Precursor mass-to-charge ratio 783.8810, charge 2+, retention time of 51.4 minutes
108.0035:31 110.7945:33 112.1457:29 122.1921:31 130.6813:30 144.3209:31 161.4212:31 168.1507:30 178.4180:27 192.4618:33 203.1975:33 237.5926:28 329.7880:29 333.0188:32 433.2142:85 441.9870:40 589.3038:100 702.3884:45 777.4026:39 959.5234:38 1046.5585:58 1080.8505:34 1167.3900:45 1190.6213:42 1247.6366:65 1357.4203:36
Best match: TSMGGSSGSLIGVGGGSR
Assignment confidence: 0.90
Modifications: none
Elemental formula: C61H107N21O25S
Theoretical neutral mass: 1565.7468 Da
Explained intensity: 41%
Protein match: Keratin, type I cytoskeletal 13-like (LOC115575999, A0A671WD09)
Residues: 14-31
Taxon: Sparus aurata
Observed mass: 1565.747 Da
Fragment matches: y5 433.21; y7 589.30; y8 702.39; y11 959.52; y12 1046.56; y14 1190.62; y15 1247.64

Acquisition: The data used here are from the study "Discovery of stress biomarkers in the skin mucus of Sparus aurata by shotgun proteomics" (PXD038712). The analysed material came from Sparus aurata. Sample conditions: material: skin mucus; treatment: hypoxia. Protease used: trypsin. MS used: Q Exactive.